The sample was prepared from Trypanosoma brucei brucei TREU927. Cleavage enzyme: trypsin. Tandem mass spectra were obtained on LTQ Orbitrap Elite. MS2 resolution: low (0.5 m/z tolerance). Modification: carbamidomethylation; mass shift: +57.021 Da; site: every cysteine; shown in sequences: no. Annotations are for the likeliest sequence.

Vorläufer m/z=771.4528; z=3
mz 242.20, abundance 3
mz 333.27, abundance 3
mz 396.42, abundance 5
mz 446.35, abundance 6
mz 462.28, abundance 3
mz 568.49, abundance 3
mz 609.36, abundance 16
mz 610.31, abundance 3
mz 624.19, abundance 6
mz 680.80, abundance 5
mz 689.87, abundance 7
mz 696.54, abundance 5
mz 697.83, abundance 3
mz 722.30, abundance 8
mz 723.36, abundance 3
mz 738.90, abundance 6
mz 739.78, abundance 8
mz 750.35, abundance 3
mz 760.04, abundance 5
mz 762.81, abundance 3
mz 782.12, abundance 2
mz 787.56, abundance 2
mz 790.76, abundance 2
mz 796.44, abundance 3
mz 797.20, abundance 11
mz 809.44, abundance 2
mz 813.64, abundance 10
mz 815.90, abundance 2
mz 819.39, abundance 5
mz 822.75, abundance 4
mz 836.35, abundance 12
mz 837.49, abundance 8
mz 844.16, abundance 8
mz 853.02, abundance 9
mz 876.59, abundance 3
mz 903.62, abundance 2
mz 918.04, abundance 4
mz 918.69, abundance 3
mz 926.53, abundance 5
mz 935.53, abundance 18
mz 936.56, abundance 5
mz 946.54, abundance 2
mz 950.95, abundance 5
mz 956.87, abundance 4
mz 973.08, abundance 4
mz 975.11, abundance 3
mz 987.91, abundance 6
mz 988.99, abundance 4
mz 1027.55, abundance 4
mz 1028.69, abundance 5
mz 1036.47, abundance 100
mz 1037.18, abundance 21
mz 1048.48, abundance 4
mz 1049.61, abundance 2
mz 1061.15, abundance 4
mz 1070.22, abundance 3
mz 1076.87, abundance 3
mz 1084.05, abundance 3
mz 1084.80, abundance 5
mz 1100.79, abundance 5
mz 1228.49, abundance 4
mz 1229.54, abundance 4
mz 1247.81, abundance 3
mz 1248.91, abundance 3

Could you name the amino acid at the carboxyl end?
Lysine, symbol K.

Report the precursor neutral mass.
2311.337 Da, the result of (m/z minus 1.00728) times 3.

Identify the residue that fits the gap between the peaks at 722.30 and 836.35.
Delta = 114.05; match: asparagine (N) (residue mass 114.04).

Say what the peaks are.
242.20: b2 | 462.28: y4 | 609.36: y5 | 610.31: y5 13C | 722.30: y6 | 723.36: y6 13C | 809.44: y14^2 | 819.39: y7-NH3 | 836.35: y7 | 837.49: y7 13C | 853.02: b15^2 | 935.53: y8 | 936.56: y8 13C | 1036.47: y18^2

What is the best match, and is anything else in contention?
QIPSIRIPVIFLVNLFDEAK (very high, 99%)